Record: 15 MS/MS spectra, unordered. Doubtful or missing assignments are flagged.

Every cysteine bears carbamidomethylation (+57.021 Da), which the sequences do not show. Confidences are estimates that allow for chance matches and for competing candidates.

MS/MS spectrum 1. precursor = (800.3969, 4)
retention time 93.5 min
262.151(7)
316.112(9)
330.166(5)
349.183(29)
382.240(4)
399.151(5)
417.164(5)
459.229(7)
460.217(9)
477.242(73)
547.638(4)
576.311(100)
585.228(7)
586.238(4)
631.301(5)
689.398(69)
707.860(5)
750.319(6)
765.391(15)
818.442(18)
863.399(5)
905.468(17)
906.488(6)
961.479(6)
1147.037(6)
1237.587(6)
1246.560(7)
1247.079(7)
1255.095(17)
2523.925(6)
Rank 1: DAETWFLSKTEELNKEVASNSELVQSSR picked at isotope +1 (good, 90%)
Ion assignments: {"y2": 262.151, "b3": 316.112, "int SEL": 330.166, "y3": 349.183, "b4-H2O": 399.151, "b4": 417.164, "y4-H2O": 459.229, "y4-NH3": 460.217, "y4": 477.242, "y5": 576.311, "b5-H2O": 585.228, "y6": 689.398, "b6": 750.319, "y7": 818.442, "b7": 863.399, "y8": 905.468, "b16²⁺": 961.479, "b20²⁺": 1147.037, "b22-NH3²⁺": 1246.560, "b22²⁺": 1255.095}

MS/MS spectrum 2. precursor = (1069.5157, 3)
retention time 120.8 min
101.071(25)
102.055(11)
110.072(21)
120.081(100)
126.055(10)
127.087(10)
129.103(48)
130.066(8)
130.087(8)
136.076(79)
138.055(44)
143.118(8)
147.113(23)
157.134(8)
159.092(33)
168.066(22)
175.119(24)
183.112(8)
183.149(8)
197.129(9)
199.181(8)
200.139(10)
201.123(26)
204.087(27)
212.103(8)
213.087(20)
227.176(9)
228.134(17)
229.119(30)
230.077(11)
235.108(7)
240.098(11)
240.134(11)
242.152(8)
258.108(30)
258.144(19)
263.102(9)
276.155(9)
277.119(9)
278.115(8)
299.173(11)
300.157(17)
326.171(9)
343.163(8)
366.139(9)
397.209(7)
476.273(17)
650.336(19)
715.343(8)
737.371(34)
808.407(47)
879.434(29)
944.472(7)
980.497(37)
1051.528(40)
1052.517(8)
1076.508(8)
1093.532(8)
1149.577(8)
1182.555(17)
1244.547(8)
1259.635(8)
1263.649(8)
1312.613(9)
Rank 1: [+43.0058]-DIKEKLCYVALDFEQEMATAASSSSLEK (good, 85%) / something unlisted (speculative, 15%)
Ion assignments: {"Q immonium": 101.071, "E immonium": 102.055, "F immonium": 120.081, "y1-H2O": 129.103, "y2-NH3²⁺": 130.066, "y1-NH3": 130.087, "Y immonium": 136.076, "y1": 147.113, "int SL-H2O": 183.112, "int SL": 201.123, "int LD": 229.119, "int DF-CO": 235.108, "int EQ-H2O": 240.098, "int EQ": 258.108, "y2-H2O": 258.144, "int DF": 263.102, "y2": 276.155, "int FE": 277.119, "int ALD": 300.157, "y4": 476.273, "y6": 650.336, "y7": 737.371, "y8": 808.407, "y9": 879.434, "y10": 980.497, "y11": 1051.528, "b8-NH3": 1076.508, "b8": 1093.532, "y12": 1182.555, "b10": 1263.649}

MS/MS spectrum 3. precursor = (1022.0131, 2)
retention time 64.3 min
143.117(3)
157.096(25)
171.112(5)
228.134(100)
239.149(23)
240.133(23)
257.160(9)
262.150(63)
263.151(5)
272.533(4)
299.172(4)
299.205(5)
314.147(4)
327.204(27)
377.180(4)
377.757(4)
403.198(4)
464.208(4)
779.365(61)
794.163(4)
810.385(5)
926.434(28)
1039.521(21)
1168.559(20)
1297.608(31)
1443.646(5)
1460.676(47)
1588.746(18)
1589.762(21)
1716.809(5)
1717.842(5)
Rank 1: [+43.0058]-LAVQKYEELFPAFSDSR (firm, 99%)
Ion assignments: {"int AV-CO": 143.117, "b1": 157.096, "int AV": 171.112, "b2": 228.134, "int QK": 257.160, "y2": 262.150, "int AVQ": 299.172, "a3": 299.205, "b3": 327.204, "y3": 377.180, "int PAFS": 403.198, "y4": 464.208, "y7": 779.365, "y8": 926.434, "y9": 1039.521, "y10": 1168.559, "y11": 1297.608, "y12-NH3": 1443.646, "y12": 1460.676, "y13": 1588.746, "y13 iso1": 1589.762, "y14": 1716.809}

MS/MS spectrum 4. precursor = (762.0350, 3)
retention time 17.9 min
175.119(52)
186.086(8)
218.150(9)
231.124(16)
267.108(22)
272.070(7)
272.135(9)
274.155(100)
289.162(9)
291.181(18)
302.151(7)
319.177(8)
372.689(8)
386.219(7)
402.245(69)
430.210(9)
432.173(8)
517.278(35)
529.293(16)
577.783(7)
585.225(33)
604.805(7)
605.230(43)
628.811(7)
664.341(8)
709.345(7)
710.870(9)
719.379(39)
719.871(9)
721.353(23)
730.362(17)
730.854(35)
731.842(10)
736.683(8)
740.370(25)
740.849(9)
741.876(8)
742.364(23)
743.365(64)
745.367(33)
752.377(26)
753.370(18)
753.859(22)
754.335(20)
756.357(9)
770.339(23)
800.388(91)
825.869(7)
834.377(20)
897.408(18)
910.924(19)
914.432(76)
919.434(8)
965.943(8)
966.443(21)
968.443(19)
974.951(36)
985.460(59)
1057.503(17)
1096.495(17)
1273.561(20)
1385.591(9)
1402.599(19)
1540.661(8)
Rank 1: [+43.0058]-KFQGIKHECQANGPEDLNR (firm, 99%)
Ion assignments: {"y1": 175.119, "int QG": 186.086, "int HE": 267.108, "y2-NH3": 272.135, "y2": 289.162, "a2": 291.181, "b2-NH3": 302.151, "b2": 319.177, "y3": 402.245, "b3-NH3": 430.210, "y4": 517.278, "y6": 743.365, "prec-NH3³⁺": 756.357, "y13²⁺": 770.339, "y7": 800.388, "y14-NH3²⁺": 825.869, "y14²⁺": 834.377, "y8-NH3": 897.408, "y16-NH3²⁺": 910.924, "y8": 914.432, "y16²⁺": 919.434, "y9-NH3": 968.443, "y17-NH3²⁺": 974.951, "y9": 985.460, "y10-NH3": 1096.495, "y11": 1273.561, "y12-NH3": 1385.591, "y12": 1402.599}

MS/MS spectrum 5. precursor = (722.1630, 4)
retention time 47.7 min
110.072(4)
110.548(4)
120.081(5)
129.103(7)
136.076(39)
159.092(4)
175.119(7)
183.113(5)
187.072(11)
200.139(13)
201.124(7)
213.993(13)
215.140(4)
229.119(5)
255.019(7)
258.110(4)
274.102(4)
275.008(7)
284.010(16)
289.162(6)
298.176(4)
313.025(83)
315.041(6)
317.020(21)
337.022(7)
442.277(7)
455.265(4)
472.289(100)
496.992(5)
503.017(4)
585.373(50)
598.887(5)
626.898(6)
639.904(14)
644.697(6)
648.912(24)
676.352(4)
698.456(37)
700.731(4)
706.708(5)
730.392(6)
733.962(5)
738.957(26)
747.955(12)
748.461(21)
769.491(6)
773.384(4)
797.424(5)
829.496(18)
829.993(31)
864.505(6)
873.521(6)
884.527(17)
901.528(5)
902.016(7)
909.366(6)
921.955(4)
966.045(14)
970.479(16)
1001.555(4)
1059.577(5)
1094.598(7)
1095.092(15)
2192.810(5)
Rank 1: AARVKTRTVVLTPTYSGEADALLPSLR (good, 90%)
Ion assignments: {"Y immonium": 136.076, "y1": 175.119, "int TV-H2O": 183.113, "int GE": 187.072, "int TV": 201.124, "int LT": 215.140, "int GEA": 258.110, "int SGE": 274.102, "int LPS": 298.176, "y4-NH3": 455.265, "y4": 472.289, "y5": 585.373, "b12-H2O²⁺": 639.904, "b12²⁺": 648.912, "y6": 698.456, "b14-H2O²⁺": 738.957, "b14²⁺": 747.955, "b14²⁺ iso1": 748.461, "y7": 769.491, "b15²⁺": 829.496, "b15²⁺ iso1": 829.993, "b16-NH3²⁺": 864.505, "b8": 884.527, "b17²⁺": 901.528, "b18²⁺": 966.045, "b19²⁺": 1001.555, "b21²⁺": 1094.598, "b21²⁺ iso1": 1095.092}

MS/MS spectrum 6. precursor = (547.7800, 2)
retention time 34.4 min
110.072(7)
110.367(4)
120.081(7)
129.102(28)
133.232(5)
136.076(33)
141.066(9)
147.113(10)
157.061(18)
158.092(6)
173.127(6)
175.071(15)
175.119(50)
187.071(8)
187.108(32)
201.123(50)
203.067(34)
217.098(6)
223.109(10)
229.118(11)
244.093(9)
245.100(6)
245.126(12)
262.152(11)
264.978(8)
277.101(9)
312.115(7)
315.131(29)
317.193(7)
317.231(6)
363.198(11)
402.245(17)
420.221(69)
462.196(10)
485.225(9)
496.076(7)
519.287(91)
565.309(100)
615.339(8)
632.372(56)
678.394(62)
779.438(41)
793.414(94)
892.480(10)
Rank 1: ADQFLVGTSR picked at isotope +1 (good, 90%)
Ion assignments: {"F immonium": 120.081, "y1-NH3": 158.092, "y1": 175.119, "b2": 187.071, "y2-NH3": 245.126, "y2": 262.152, "b3": 315.131, "y3": 363.198, "y4": 420.221, "b4": 462.196, "y5": 519.287, "y6-NH3": 615.339, "y6": 632.372, "y7": 779.438}

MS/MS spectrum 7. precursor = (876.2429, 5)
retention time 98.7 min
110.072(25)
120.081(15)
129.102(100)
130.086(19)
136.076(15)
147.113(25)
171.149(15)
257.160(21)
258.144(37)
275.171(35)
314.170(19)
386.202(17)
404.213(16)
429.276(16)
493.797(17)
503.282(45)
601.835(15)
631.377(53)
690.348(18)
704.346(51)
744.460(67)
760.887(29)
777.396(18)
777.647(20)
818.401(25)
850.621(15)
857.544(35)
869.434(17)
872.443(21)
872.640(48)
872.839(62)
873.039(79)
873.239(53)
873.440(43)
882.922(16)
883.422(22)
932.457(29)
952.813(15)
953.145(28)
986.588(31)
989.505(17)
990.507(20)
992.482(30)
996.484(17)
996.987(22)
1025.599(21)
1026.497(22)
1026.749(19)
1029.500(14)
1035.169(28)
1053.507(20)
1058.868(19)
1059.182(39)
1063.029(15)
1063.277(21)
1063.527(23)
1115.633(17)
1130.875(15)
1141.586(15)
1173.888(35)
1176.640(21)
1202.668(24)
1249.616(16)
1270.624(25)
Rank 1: KGEKEQQEAIEHIDEVQNEIDRLNEQASEEILKVEQK picked at isotope +1 (good, 85%) / something unlisted (speculative, 15%)
Ion assignments: {"H immonium": 110.072, "y1-H2O": 129.102, "y1-NH3": 130.086, "y1": 147.113, "y2-H2O": 257.160, "y2-NH3": 258.144, "y2": 275.171, "int EAI": 314.170, "y3-H2O": 386.202, "y3": 404.213, "y7²⁺": 429.276, "y8²⁺": 493.797, "y4": 503.282, "y10²⁺": 601.835, "y5": 631.377, "b12²⁺": 704.346, "y6": 744.460, "b13²⁺": 760.887, "b14²⁺": 818.401, "y7": 857.544, "prec-H2O⁵⁺": 872.443, "prec-NH3⁵⁺": 872.640, "prec-NH3⁵⁺ iso1": 872.839, "prec-NH3⁵⁺ iso2": 873.039, "prec-NH3⁵⁺ iso3": 873.239, "b15²⁺": 882.922, "b15²⁺ iso1": 883.422, "b16²⁺": 932.457, "y24³⁺": 952.813, "y24³⁺ iso1": 953.145, "y8": 986.588, "y25³⁺": 990.507, "b25³⁺": 992.482, "b17²⁺": 996.484, "b17²⁺ iso1": 996.987, "b26³⁺": 1035.169, "b18²⁺": 1053.507, "y9": 1115.633, "b29³⁺": 1130.875, "b10": 1141.586, "b30³⁺": 1173.888, "y10": 1202.668, "b11": 1270.624}

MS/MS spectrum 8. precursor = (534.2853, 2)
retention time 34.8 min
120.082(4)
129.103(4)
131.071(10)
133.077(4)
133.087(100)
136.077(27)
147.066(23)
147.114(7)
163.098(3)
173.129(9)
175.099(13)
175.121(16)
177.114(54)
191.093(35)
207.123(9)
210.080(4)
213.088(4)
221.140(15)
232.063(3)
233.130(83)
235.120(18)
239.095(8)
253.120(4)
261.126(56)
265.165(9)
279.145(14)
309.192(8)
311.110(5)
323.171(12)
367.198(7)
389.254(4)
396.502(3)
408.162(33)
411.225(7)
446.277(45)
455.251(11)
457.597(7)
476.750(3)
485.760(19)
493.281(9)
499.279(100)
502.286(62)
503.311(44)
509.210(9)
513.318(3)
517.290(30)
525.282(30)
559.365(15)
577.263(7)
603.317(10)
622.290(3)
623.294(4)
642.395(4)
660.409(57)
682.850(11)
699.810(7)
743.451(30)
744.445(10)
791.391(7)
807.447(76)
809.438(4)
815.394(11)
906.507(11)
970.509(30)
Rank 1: PYM[+15.9949]TLGTLR (firm, 99%)
Ion assignments: {"Y immonium": 136.077, "y1": 175.121, "a2": 233.130, "b2": 261.126, "y3": 389.254, "b3": 408.162, "y4": 446.277, "y8-H2O²⁺": 476.750, "y8²⁺": 485.760, "prec-CH4SO²⁺": 502.286, "b4": 509.210, "prec-H2O²⁺": 525.282, "y5": 559.365, "b5": 622.290, "y6-H2O": 642.395, "y6": 660.409, "y7-CH4SO": 743.451, "y7": 807.447, "y8-CH4SO": 906.507, "y8": 970.509}

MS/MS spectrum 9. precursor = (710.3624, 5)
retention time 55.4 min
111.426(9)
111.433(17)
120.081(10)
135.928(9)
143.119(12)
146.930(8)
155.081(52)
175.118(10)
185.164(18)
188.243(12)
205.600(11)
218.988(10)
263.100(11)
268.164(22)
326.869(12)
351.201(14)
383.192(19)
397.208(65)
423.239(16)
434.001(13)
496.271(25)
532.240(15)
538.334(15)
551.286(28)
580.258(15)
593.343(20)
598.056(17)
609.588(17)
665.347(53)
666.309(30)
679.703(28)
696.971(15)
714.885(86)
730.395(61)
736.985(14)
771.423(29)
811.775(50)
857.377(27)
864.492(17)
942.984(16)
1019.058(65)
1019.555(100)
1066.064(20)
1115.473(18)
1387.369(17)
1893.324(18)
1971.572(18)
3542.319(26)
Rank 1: ITFHGEGDQEPGLEPGDIIIVLDQKDHAVFTR picked at isotope +1 (good, 90%)
Ion assignments: {"F immonium": 120.081, "y1": 175.118, "int PGL": 268.164, "int PGDI": 383.192, "int EPGL": 397.208, "y3": 423.239, "y9²⁺": 551.286, "y5": 593.343, "y11²⁺": 665.347, "y18³⁺": 679.703, "y12²⁺": 714.885, "y6": 730.395, "y13²⁺": 771.423, "y22³⁺": 811.775, "b8": 857.377, "y18²⁺": 1019.058, "y18²⁺ iso1": 1019.555}

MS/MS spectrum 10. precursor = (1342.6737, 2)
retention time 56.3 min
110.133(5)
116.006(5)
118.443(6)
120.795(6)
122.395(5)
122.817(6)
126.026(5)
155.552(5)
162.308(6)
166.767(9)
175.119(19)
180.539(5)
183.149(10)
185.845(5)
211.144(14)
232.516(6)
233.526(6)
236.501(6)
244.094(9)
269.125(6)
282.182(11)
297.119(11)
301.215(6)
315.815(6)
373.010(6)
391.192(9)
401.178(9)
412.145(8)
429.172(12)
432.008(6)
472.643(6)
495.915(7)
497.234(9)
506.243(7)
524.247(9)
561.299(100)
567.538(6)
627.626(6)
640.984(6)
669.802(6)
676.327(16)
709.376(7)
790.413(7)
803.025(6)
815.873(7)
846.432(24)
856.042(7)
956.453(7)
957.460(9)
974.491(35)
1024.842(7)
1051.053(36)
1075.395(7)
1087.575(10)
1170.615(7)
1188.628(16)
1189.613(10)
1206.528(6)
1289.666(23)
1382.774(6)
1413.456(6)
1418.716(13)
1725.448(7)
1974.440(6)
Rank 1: [+43.0058]-LDQGGAPLAGTNKETTIQGLDGLSER (good, 90%)
Ion assignments: {"y1": 175.119, "int PL-CO": 183.149, "int PL": 211.144, "int DQ": 244.094, "int APL": 282.182, "y3": 391.192, "y5": 561.299, "y6": 676.327, "y8": 846.432, "y9-NH3": 957.460, "y9": 974.491, "y10": 1087.575, "y11-H2O": 1170.615, "y11": 1188.628, "y12": 1289.666, "y13": 1418.716}

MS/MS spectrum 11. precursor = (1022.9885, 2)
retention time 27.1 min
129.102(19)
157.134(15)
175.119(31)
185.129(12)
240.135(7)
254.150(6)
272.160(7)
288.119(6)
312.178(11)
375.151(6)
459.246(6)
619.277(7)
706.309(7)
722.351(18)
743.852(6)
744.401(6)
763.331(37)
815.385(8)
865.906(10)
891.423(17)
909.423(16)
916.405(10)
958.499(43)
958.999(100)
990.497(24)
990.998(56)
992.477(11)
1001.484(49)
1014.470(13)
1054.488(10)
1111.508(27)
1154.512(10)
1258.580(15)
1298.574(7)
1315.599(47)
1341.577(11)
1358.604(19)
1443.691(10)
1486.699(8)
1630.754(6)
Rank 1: [+43.0058]-ALSTGEKGFGYKGSCFHR (firm, 99%)
Ion assignments: {"y1": 175.119, "int TGE": 288.119, "y2": 312.178, "int STGE": 375.151, "y3": 459.246, "y4": 619.277, "y5": 706.309, "y12²⁺": 722.351, "y6": 763.331, "y14²⁺": 815.385, "y15²⁺": 865.906, "y7": 891.423, "y16²⁺": 909.423, "prec-NH3²⁺": 1014.470, "y8": 1054.488, "y9": 1111.508, "y10": 1258.580, "y11-NH3": 1298.574, "y11": 1315.599, "y12": 1443.691}

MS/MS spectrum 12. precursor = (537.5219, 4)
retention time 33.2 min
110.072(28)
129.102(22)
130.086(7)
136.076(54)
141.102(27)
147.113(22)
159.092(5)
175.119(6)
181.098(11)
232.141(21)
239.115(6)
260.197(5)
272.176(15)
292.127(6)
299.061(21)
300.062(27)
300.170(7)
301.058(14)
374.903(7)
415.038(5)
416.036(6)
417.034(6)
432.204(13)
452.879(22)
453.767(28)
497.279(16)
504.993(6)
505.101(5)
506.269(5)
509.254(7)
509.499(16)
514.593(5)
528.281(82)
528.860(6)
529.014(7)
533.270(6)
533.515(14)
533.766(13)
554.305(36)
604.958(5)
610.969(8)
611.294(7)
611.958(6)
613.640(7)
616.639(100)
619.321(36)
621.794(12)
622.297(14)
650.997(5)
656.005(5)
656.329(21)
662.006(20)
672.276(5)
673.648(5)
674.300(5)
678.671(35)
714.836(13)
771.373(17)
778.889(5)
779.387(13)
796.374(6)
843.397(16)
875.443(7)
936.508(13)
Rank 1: [+42.0106]-AWQYLSNSKELLEQNPGK (tentative, 45%) / something unlisted (tentative, 55%)
Ion assignments: {"y1-H2O": 129.102, "y1-NH3": 130.086, "Y immonium": 136.076, "y1": 147.113, "W immonium": 159.092, "prec-NH3⁴⁺": 533.270, "prec-NH3⁴⁺ iso1": 533.515, "prec-NH3⁴⁺ iso2": 533.766, "y17³⁺": 678.671}

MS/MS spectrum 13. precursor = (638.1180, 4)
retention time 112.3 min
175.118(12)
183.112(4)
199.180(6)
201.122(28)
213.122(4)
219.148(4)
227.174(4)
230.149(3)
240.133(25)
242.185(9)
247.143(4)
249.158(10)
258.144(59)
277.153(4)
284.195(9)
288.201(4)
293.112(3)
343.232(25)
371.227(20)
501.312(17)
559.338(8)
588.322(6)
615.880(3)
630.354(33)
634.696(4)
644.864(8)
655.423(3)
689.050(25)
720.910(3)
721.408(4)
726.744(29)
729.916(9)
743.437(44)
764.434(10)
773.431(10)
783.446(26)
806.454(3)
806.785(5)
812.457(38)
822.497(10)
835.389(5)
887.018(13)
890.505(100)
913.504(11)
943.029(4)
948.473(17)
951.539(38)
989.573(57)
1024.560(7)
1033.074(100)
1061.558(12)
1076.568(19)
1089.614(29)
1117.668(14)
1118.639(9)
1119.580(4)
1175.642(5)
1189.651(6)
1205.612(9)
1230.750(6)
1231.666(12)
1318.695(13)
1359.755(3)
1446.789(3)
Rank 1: ISGLIYEETRGVLKVFLENVIR picked at isotope +1 (good, 90%)
Ion assignments: {"y1": 175.118, "b2-H2O": 183.112, "int LI-CO": 199.180, "b2": 201.122, "int VF-CO": 219.148, "int LI": 227.174, "a3": 230.149, "b3-H2O": 240.133, "int LK": 242.185, "int VF": 247.143, "int IY-CO": 249.158, "b3": 258.144, "int IY": 277.153, "int GLI": 284.195, "y2": 288.201, "int YE": 293.112, "a4": 343.232, "b4": 371.227, "y4": 501.312, "y9²⁺": 559.338, "y10²⁺": 615.880, "y5": 630.354, "y16³⁺": 634.696, "y17³⁺": 689.050, "y18³⁺": 726.744, "y6": 743.437, "y19³⁺": 764.434, "y20³⁺": 783.446, "y21³⁺": 812.457, "y14²⁺": 822.497, "y15²⁺": 887.018, "y7": 890.505, "y16-NH3²⁺": 943.029, "y16²⁺": 951.539, "y8": 989.573, "y17²⁺": 1033.074, "y18²⁺": 1089.614, "y9": 1117.668, "y10": 1230.750, "b12": 1318.695}

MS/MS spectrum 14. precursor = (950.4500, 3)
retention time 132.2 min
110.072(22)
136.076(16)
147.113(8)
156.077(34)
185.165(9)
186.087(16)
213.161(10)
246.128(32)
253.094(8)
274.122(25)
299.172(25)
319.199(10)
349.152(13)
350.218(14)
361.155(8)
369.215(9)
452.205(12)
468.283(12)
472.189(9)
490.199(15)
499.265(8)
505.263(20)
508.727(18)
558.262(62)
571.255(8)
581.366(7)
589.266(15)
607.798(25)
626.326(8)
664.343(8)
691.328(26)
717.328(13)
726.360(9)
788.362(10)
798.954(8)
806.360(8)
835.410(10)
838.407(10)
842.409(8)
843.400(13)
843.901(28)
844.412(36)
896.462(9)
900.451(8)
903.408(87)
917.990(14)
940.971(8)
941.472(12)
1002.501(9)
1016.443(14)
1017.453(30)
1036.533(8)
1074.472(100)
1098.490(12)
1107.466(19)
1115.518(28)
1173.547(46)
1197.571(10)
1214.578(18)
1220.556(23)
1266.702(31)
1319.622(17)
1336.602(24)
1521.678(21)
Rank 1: CISEVQANNVVLGQYVGNPDGEGEATK picked at isotope +1 (good, 85%) / something unlisted (speculative, 15%)
Ion assignments: {"Y immonium": 136.076, "y1": 147.113, "int VL-CO": 185.165, "int AN": 186.087, "int VL": 213.161, "a2": 246.128, "b2": 274.122, "int VQA": 299.172, "y3": 319.199, "int GQY": 349.152, "b3": 361.155, "y9²⁺": 452.205, "b4-H2O": 472.189, "b4": 490.199, "y5": 505.263, "b5-H2O": 571.255, "b5": 589.266, "y7": 691.328, "b6": 717.328, "b7": 788.362, "y8": 806.360, "y9": 903.408, "b9": 1016.443, "y10": 1017.453, "y11": 1074.472, "b10-NH3": 1098.490, "b10": 1115.518, "y12": 1173.547, "b11-NH3": 1197.571, "b11": 1214.578, "y13": 1336.602, "y15": 1521.678}

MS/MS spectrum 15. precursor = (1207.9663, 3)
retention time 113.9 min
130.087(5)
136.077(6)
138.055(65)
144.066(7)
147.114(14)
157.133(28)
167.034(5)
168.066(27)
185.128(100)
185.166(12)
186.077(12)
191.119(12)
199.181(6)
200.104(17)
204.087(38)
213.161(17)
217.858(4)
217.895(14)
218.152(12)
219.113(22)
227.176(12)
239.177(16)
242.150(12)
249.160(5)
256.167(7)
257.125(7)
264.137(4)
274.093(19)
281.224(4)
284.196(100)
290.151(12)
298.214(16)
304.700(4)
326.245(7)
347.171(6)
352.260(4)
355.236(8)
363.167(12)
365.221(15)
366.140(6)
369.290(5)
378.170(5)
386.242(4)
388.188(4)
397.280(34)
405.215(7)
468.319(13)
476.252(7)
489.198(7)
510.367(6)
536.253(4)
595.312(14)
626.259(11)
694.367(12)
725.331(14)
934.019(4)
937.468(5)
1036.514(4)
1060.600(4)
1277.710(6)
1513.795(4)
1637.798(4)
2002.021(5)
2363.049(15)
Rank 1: ALVLIAFAQYLQQCPFEDHVKLVNEVTEFAK picked at isotope +1 (good, 90%)
Ion assignments: {"y1-NH3": 130.087, "Y immonium": 136.077, "y1": 147.114, "a2": 157.133, "b2": 185.128, "int LV-CO": 185.166, "int AF-CO": 191.119, "int LI-CO": 199.181, "int AQ": 200.104, "int LV": 213.161, "y2": 218.152, "int AF": 219.113, "int LI": 227.176, "int LQ": 242.150, "int QQ": 257.125, "b3": 284.196, "int AFA": 290.151, "int LIA": 298.214, "int LVL": 326.245, "int FAQ": 347.171, "int AQY": 363.167, "y3": 365.221, "b4": 397.280, "int QYL": 405.215, "y4-H2O": 476.252, "int PFED": 489.198, "b5": 510.367, "y5": 595.312, "int PFEDH": 626.259, "y6": 694.367, "int PFEDHV": 725.331, "y8": 937.468, "y9": 1036.514, "y11": 1277.710, "b26²⁺": 1513.795, "y17": 2002.021}

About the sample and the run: Taxon: Homo sapiens. Digestion of the proteins employed trypsin. Fragmentation technique: HCD.